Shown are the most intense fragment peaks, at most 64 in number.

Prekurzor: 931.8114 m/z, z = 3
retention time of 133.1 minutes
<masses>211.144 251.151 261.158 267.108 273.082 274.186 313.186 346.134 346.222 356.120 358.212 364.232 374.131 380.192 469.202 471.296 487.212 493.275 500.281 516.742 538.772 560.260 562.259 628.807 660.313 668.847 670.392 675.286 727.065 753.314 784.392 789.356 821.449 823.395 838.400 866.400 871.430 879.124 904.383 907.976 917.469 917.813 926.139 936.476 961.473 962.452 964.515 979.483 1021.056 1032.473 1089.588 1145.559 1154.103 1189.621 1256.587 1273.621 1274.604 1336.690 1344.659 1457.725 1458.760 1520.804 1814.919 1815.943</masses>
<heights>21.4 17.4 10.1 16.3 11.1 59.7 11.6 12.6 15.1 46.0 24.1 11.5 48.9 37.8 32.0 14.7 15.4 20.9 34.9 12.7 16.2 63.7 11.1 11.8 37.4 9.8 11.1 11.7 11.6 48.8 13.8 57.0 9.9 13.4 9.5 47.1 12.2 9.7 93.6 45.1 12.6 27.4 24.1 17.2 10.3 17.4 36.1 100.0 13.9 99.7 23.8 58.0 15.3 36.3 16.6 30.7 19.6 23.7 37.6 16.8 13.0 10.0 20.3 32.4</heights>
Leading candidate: [Carbamyl]-DNTIEHLLPLFLAQLKDEC[Carbamidomethyl]PEVR
How sure: very strong
PTMs: carbamylation on the N-terminus and carbamidomethylation on C19 | Molecular formula: C123H197N33O39S | Theoretical neutral mass: 2792.4167 Da | Precursor error: -1.6 ppm | Bond coverage: 19 of 22 | Source protein: Serine/threonine-protein phosphatase 2A 65 kDa regulatory subunit A alpha isoform (PPP2R1A, P30153) | Taxon: Homo sapiens | Observed mass: 2792.412 Da
Assignments:
211.144 → internal LP
251.151 → internal HL
261.158 → internal LF
267.108 → internal EH
273.082 → b2
274.186 → y2
313.186 → internal LAQ
346.134 → a3
356.120 → b3-H2O
358.212 → internal PLF
364.232 → internal HLL
374.131 → b3
380.192 → internal IEH
469.202 → b4-H2O
471.296 → internal LPLF
487.212 → b4
493.275 → internal IEHL
500.281 → y4
516.742 → y8^2
538.772 → b9^2
628.807 → y10-NH3^2
660.313 → y5
668.847 → b11^2
670.392 → internal PLFLAQ
753.314 → b6
789.356 → y6
838.400 → a7
866.400 → b7
904.383 → y7
907.976 → y15^2
926.139 → precursor-NH3^3
961.473 → b8-H2O
962.452 → b8-NH3
964.515 → y16^2
979.483 → b8
1021.056 → y17^2
1032.473 → y8
1089.588 → y18^2
1145.559 → y9
1154.103 → y19^2
1189.621 → b10
1256.587 → y10-NH3
1273.621 → y10
1336.690 → b11
1344.659 → y11
1457.725 → y12
1520.804 → b13

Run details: The sample derives from Homo sapiens. The sample: material: cultured cells; fraction: HILIC fraction 10. Enzyme: trypsin. The data were collected using HCD fragmentation.